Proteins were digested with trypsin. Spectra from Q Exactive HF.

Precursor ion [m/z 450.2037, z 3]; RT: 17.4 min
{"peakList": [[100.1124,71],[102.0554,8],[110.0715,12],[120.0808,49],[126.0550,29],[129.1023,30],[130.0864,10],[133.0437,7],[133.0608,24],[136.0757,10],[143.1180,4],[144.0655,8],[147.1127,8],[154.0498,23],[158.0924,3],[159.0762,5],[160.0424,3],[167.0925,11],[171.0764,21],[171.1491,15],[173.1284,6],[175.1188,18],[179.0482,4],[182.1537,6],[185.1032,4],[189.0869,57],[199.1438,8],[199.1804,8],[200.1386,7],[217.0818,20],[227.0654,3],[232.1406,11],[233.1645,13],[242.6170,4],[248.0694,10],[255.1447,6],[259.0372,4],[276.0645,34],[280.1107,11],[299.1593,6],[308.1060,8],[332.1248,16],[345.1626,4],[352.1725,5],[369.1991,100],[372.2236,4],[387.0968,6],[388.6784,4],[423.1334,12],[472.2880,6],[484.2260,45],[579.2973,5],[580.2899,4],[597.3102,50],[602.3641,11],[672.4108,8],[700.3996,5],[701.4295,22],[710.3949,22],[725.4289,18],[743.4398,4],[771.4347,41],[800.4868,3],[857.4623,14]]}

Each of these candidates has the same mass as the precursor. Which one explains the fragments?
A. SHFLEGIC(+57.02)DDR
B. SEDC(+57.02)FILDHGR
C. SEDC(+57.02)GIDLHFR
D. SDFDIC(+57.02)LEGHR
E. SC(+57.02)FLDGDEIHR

B; SEDC(+57.02)FILDHGR. Looking at matched b and y ions, we get 1 for A, 11 for B, 3 for C, 3 for D and 2 for E.

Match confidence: 99%
Ions assigned: 102.0554 [immonium E] | 110.0715 [immonium H] | 120.0808 [immonium F] | 133.0437 [immonium C(cam)] | 158.0924 [y1-NH3] | 175.1188 [y1] | 185.1032 [y3^2+] | 189.0869 [a2] | 217.0818 [b2] | 232.1406 [y2] | 242.6170 [y4^2+] | 248.0694 [internal DC(+57.02)-CO] | 276.0645 [internal DC(+57.02)] | 280.1107 [internal C(+57.02)F-CO] | 299.1593 [y5^2+] | 308.1060 [internal C(+57.02)F] | 352.1725 [y3-NH3] | 369.1991 [y3] | 423.1334 [internal DC(+57.02)F] | 484.2260 [y4] | 579.2973 [y5-H2O] | 597.3102 [y5] | 710.3949 [y6] | 857.4623 [y7]